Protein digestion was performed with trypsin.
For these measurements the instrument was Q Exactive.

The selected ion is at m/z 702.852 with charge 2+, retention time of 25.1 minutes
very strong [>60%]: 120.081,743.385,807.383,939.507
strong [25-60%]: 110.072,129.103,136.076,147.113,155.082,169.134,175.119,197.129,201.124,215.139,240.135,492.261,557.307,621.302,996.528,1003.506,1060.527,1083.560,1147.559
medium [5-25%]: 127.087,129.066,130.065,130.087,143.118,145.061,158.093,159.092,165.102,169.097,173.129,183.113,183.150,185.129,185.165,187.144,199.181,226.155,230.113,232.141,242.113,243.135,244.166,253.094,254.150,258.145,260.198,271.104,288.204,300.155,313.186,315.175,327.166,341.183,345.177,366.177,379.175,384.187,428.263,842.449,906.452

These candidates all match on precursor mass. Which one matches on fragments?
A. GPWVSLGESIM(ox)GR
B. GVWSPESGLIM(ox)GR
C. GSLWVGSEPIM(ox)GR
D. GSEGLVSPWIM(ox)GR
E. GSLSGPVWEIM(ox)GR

Option E: GSLSGPVWEIM(ox)GR.

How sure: almost certain
Peaks accounted for:
b2 145.061
y1-NH3 158.093
imm W 159.092
y1 175.119
y2 232.141
b3-H2O 240.135
internal SGP 242.113
internal GPV 254.150
b3 258.145
y3-CH4SO 315.175
b4-H2O 327.166
internal SGPV 341.183
b4 345.177
y3 379.175
b5-H2O 384.187
y4-CH4SO 428.263
y4 492.261
y5-CH4SO 557.307
y5 621.302
y6-CH4SO 743.385
y6 807.383
y7-CH4SO 842.449
y7 906.452
y8-CH4SO 939.507
y9-CH4SO 996.528
y8 1003.506
y9 1060.527
y10-CH4SO 1083.560
y10 1147.559